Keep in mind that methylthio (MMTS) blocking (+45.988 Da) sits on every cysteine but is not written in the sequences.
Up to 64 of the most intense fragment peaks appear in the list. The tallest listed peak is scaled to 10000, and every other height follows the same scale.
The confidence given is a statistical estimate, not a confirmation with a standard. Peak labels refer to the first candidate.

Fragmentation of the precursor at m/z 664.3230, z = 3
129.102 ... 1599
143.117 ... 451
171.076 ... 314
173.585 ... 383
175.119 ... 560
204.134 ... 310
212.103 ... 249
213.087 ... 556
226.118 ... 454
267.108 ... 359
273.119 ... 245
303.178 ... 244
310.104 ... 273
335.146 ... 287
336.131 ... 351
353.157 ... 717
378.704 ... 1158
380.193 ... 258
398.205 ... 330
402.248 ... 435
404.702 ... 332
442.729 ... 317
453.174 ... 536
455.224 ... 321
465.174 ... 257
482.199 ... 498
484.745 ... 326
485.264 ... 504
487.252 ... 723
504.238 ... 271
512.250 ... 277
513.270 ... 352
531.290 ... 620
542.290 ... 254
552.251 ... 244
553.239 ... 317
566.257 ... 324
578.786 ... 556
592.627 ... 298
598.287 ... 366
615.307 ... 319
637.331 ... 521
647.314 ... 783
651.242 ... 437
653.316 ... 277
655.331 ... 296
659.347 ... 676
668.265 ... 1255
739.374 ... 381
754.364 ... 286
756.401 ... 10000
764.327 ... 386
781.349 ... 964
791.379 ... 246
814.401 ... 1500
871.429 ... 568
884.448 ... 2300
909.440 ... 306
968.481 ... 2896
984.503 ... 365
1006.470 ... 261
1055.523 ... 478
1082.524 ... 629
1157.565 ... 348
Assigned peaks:
| m/z | ion |
|---|---|
| 175.12 | y1+ |
| 212.10 | internal NP |
| 213.09 | internal PD |
| 226.12 | internal PQ |
| 267.11 | internal HE |
| 303.18 | y2+ |
| 335.15 | b3-H2O+ |
| 336.13 | b3-NH3+ |
| 353.16 | b3+ |
| 378.70 | y6++ |
| 402.25 | y3+ |
| 453.17 | internal HEAD |
| 455.22 | b8++ |
| 465.17 | b4-NH3+ |
| 482.20 | b4+ |
| 484.75 | y8++ |
| 512.25 | b9++ |
| 531.29 | y4+ |
| 553.24 | b5+ |
| 592.63 | y15+++ |
| 651.24 | b6-NH3+ |
| 659.35 | y5+ |
| 668.27 | b6+ |
| 739.37 | y6-NH3+ |
| 756.40 | y6+ |
| 764.33 | b7-NH3+ |
| 781.35 | b7+ |
| 871.43 | y7+ |
| 909.44 | b8+ |
| 968.48 | y8+ |
| 1006.47 | b9-NH3+ |
| 1082.52 | y9+ |
Putative peptide: TNHEADLKNPDPQEVQR
Estimated probability: 0.99
Mods: none
Elemental formula: C82H131N27O31
Theoretical neutral mass: 1989.9504 Da
Precursor error: -1.6 ppm
Bond coverage: 15 of 16
From protein: Exocrine gland-secreted peptide 1 (Esp1, Q3LHH8)
Taxon: Mus musculus
Precursor neutral mass: 1989.947 Da

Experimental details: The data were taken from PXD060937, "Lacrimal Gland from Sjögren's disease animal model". The sample under study is from Mus musculus. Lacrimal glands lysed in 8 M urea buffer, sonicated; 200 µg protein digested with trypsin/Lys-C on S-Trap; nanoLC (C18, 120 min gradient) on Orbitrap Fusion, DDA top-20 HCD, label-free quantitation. Recorded for this sample: material: lacrimal gland; strain: BALB/c; health: healthy control; time: 38 weeks of age; extract: urea lysate, S-Trap tryptic digest. Peptides were generated by digestion with trypsin. Spectra were acquired by HCD fragmentation; the instrument was Orbitrap Fusion ETD.